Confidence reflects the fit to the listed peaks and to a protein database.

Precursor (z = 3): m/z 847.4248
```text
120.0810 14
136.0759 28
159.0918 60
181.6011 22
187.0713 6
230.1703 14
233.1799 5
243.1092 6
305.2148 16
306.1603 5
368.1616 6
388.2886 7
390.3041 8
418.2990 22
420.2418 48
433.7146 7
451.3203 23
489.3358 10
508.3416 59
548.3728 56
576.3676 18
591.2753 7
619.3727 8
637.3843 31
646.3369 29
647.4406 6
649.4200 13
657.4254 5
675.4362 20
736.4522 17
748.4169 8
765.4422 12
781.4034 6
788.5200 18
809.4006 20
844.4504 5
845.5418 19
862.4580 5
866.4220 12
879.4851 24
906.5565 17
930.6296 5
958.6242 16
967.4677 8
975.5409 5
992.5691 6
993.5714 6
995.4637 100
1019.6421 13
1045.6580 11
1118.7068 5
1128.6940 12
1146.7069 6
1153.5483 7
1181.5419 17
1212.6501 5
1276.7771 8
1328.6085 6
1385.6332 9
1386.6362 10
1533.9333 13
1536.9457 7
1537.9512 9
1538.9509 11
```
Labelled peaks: 451.3203 [y1 +K(tmtpro)], 508.3416 [y2 +G], 637.3843 [y3 +E], 765.4422 [y4 +Q], 879.4851 [y5 +N], 992.5691 [y6 +L], 1212.6501 [y8 +GY], 420.2418 [b1 +(tmtpro)-D], 646.3369 [b3 +PE], 809.4006 [b4 +Y], 866.4220 [b5 +G], 995.4637 [b6 +E], 1181.5419 [b7 +W], 1328.6085 [b8 +F], 1385.6332 [b9 +G], 619.3727 [y3-H2O], 748.4169 [y4-NH3], 862.4580 [y5-NH3], 975.5409 [y6-NH3], 781.4034 [a4], 967.4677 [a6], 1153.5483 [a7], 187.0713 [internal-GE], 243.1092 [internal-NQ], 368.1616 [internal-FGY], 120.0810 [imm F], 136.0759 [imm Y], 159.0918 [imm W], 305.2148 [intact tag], 993.5714 [y6 M+1], 1386.6362 [b9 M+1]
What it could be: {"(tmtpro)-DPEYGEWFGYLNQEGK(tmtpro)": 0.99}
Formula: C105[13C]14H168N22[15N]4O35; Theoretical neutral mass: 2539.2516 Da; Precursor error: +0.4 ppm; Cleavages seen: 14 of 15; Protein: N-acylglucosamine 2-epimerase (Renbp, P82343); Order taken from the database: P2-E3
Probably mixed in: (tmtpro)-IASVLGISTPK(tmtpro) [z=2] - 489.3358 [b2], 548.3728 [y2], 576.3676 [b3], 649.4200 [y3], 675.4362 [b4], 736.4522 [y4], 788.5200 [b5], 845.5418 [b6], 906.5565 [y6], 958.6242 [b7], 1019.6421 [y7], 1045.6580 [b8], 1118.7068 [y8], 1146.7069 [b9], 1276.7771 [y10]

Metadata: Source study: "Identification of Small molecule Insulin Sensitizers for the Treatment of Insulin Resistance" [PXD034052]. The sample comes from Mus musculus. The study develops a luminescence-based high-throughput assay for GLUT4 translocation and identifies a small-molecule insulin sensitizer that acts through Unc119 proteins, independently of PPAR. Proteomics samples were TMTpro 16-plex labelled, pooled and fractionated, so each run holds a mix of conditions. Sample conditions: multiplex: pooled TMTpro-16plex channels of mixed experimental conditions. The proteins had been digested by trypsin. For these measurements the instrument was Orbitrap Eclipse and fragmentation was done by HCD.